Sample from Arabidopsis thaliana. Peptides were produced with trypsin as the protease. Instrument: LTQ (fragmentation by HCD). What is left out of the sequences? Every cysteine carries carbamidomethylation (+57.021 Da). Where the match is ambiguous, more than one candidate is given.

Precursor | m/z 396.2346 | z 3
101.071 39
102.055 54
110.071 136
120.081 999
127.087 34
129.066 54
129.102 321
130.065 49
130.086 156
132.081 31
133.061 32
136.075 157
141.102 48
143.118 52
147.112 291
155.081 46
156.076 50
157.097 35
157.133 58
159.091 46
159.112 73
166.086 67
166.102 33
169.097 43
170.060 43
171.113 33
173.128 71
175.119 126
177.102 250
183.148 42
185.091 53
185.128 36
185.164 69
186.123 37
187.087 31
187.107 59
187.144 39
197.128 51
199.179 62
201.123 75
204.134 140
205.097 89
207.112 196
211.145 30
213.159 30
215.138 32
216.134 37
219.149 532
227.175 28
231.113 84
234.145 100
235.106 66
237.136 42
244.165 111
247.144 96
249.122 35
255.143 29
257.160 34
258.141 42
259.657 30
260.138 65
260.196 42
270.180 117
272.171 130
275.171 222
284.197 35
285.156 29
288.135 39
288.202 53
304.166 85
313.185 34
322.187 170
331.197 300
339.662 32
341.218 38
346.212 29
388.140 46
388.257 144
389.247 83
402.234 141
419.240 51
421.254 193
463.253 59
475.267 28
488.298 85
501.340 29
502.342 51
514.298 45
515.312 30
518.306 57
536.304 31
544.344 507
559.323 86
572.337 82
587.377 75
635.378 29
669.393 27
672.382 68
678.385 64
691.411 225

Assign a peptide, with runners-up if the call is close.
ALHVPPGLAPSK
Posterior probability: 99%

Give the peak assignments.
imm. H at 110.071, y1-H2O+ at 129.102, y1-NH3+ at 130.086, y1+ at 147.112, y3-H2O++ at 157.097, a2+ at 157.133, y3++ at 166.102, b2+ at 185.128, y2-H2O+ at 216.134, y2+ at 234.145, b5++ at 259.657, y3-H2O+ at 313.185, b3+ at 322.187, y3+ at 331.197, y4+ at 402.234, b4+ at 421.254, b5+ at 518.306, y6+ at 572.337, y7+ at 669.393, b7+ at 672.382
Likely also present: VFGVLAGK, 2+, precursor 395.74. Ions: y2+ at 204.134, b2+ at 247.144, y3+ at 275.171, b3+ at 304.166, y4+ at 388.257, y6+ at 544.344, y7+ at 691.411